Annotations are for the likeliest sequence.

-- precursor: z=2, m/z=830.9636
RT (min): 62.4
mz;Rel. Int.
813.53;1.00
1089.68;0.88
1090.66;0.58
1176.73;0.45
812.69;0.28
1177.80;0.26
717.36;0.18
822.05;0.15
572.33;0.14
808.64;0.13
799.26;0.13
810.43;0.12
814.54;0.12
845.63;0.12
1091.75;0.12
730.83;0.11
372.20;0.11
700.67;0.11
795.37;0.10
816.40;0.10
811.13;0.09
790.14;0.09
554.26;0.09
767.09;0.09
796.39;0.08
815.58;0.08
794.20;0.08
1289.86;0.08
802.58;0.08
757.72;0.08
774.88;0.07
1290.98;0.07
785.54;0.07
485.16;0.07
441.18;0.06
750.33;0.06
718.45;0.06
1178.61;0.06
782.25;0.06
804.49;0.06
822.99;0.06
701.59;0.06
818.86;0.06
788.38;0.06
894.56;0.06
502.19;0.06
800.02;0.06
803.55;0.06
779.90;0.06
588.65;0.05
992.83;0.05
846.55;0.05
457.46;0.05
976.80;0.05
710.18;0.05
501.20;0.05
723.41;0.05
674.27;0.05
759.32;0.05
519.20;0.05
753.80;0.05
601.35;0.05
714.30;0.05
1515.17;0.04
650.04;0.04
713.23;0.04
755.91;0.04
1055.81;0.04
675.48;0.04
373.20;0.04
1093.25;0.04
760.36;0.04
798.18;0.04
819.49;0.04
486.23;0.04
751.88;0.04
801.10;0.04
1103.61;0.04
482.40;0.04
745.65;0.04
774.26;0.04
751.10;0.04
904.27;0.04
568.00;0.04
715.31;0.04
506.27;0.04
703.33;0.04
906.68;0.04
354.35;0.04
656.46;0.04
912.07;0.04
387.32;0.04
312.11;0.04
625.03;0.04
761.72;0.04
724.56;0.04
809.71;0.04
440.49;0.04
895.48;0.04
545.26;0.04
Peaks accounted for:
601.35 → y5
845.63 → y7 +PF
1089.68 → y9 +PF
1176.73 → y10 +S
1289.86 → y11 +L
372.20 → b3 +IEQ[Deamidated]
572.33 → b5 +LS
816.40 → b7 +PF
554.26 → b5-H2O
822.05 → precursor-H2O²⁺
846.55 → y7 13C
1090.66 → y9 13C
1177.80 → y10 13C
1290.98 → y11 13C
Suggested sequence: IEQ[Deamidated]LSPFPFDLLLK (prob. 98%)
Formula: C81H125N15O22
Mass error: +0.2 ppm
Explained intensity: 33%
Bonds covered: 5 of 13
Source protein: 2-oxoglutarate dehydrogenase complex component E1 (OGDH, Q02218)

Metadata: Material from Homo sapiens was analysed. Sample conditions: strain: HEK293T; material: cells; treatment: bait: MALAT1-targeting guide RNA; method: CARPID proximity labelling, LC-MS/MS. Proteolysis was carried out with trypsin. Low-resolution MS/MS; allow 0.5 m/z on fragment masses.